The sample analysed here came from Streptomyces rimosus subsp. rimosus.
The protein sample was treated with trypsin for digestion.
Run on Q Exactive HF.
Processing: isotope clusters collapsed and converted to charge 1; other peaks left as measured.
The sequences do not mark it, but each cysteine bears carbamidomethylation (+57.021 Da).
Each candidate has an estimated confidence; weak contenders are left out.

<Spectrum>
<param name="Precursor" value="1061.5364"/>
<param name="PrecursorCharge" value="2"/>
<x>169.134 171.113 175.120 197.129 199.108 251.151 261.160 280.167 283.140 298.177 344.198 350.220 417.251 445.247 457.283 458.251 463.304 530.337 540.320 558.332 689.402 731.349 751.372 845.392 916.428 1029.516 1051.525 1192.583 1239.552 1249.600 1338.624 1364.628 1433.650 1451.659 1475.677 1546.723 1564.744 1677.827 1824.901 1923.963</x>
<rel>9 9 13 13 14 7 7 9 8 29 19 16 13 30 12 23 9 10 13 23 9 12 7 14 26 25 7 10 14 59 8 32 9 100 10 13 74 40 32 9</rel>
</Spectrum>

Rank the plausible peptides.
TPVFLLSDGYLANGSEPWR, very high, 99%

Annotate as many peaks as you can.
175.120 y1; 458.251 y3; 731.349 y6; 845.392 y7; 916.428 y8; 1029.516 y9; 1192.583 y10; 1249.600 y11; 1364.628 y12; 1451.659 y13; 1564.744 y14; 1677.827 y15; 1824.901 y16; 1923.963 y17; 199.108 b2; 298.177 b3; 445.247 b4; 558.332 b5; 1433.650 y13-H2O; 1546.723 y14-H2O; 280.167 b3-H2O; 540.320 b5-H2O; 171.113 a2; 417.251 a4; 530.337 a5; 169.134 int PV-CO; 197.129 int PV; 261.160 int FL; 344.198 int PVF; 457.283 int PVFL

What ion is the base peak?
At m/z 1451.659: y13, corresponding to the last 13 residues (SDGYLANGSEPWR), charge 1+.

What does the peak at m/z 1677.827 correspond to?
m/z 1677.827 is y15: the last 15 residues (LLSDGYLANGSEPWR), charge 1+.

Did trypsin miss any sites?
Zero missed sites.